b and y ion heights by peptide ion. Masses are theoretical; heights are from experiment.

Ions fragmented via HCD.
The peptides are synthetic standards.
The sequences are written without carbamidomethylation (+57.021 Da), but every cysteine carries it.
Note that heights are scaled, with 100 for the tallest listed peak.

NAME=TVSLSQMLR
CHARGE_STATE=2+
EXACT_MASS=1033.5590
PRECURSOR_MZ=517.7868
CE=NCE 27
175.119 <4> [y1]
201.123 <31> [b2]
288.155 <6> [b3]
288.203 <1> [y2]
417.729 <1> [y7²⁺]
419.243 <3> [y3]
547.302 <4> [y4]
634.334 <23> [y5]
747.418 <9> [y6]
834.450 <100> [y7]

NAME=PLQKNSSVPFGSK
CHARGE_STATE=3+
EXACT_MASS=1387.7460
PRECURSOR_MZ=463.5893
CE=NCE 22
147.113 <3> [y1]
211.144 <8> [b2]
268.147 <47> [y5²⁺]
291.166 <5> [y3]
334.690 <5> [b6²⁺]
339.203 <5> [b3]
378.206 <7> [b7²⁺]
427.740 <20> [b8²⁺]
438.235 <5> [y4]
467.298 <3> [b4]
525.783 <1> [y10²⁺]
535.287 <100> [y5]
589.812 <21> [y11²⁺]
634.356 <7> [y6]
646.354 <24> [y12²⁺]
721.388 <5> [y7]
755.405 <9> [b7]
808.420 <2> [y8]
854.473 <16> [b8]

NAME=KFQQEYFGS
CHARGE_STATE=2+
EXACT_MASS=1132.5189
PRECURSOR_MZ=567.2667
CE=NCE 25
106.050 <28> [y1]
163.071 <67> [y2]
276.171 <5> [b2]
310.140 <33> [y3]
331.169 <5> [b5²⁺]
404.229 <12> [b3]
412.701 <9> [b6²⁺]
473.203 <8> [y4]
486.235 <5> [b7²⁺]
514.745 <7> [b8²⁺]
532.288 <7> [b4]
602.246 <4> [y5]
661.330 <41> [b5]
730.304 <5> [y6]
824.394 <100> [b6]
858.363 <1> [y7]
971.462 <86> [b7]
1028.484 <22> [b8]

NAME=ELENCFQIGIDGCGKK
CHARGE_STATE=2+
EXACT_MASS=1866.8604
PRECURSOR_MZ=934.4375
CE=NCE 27
147.113 <12> [y1]
243.134 <11> [b2]
332.229 <8> [y3]
372.177 <6> [b3]
486.219 <6> [b4]
549.281 <47> [y5]
646.250 <11> [b5]
664.308 <31> [y6]
691.831 <8> [y12²⁺]
748.853 <27> [y13²⁺]
777.392 <11> [y7]
813.374 <30> [y14²⁺]
834.414 <100> [y8]
869.916 <8> [y15²⁺]
921.377 <13> [b7]
947.498 <52> [y9]
1034.461 <9> [b8]
1075.556 <24> [y10]
1204.567 <6> [b10]
1222.625 <29> [y11]
1382.656 <14> [y12]
1496.698 <13> [y13]

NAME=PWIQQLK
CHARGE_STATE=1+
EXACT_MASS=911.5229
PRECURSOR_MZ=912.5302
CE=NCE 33
147.113 <5> [y1]
260.197 <6> [y2]
284.139 <100> [b2]
388.255 <18> [y3]
397.223 <48> [b3]
516.314 <32> [y4]
525.282 <40> [b4]
629.398 <35> [y5]
653.341 <44> [b5]
766.425 <22> [b6]
815.477 <14> [y6]

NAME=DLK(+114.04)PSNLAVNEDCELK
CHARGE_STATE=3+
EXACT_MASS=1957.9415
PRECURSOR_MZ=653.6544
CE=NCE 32
147.113 <10> [y1]
229.118 <11> [b2]
260.197 <11> [y2]
389.239 <5> [y3]
441.738 <7> [b7²⁺]
454.195 <2> [y7²⁺]
471.256 <60> [b3]
477.256 <2> [b8²⁺]
503.729 <2> [y8²⁺]
549.270 <25> [y4]
664.297 <27> [y5]
744.854 <6> [y13²⁺]
769.384 <34> [b6]
793.340 <33> [y6]
865.923 <5> [y14²⁺]
882.468 <16> [b7]
907.383 <100> [y7]
953.505 <24> [b8]
1006.451 <72> [y8]
1052.573 <2> [b9]
1077.488 <30> [y9]
1190.572 <3> [y10]
1304.615 <2> [y11]
1391.647 <4> [y12]

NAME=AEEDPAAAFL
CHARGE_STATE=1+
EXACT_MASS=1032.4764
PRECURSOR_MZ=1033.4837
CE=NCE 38
132.102 <1> [y1]
201.087 <100> [b2]
279.170 <22> [y2]
330.130 <24> [b3]
445.157 <36> [b4]
542.209 <14> [b5]
589.334 <5> [y6]
613.246 <23> [b6]
684.284 <22> [b7]
755.321 <8> [b8]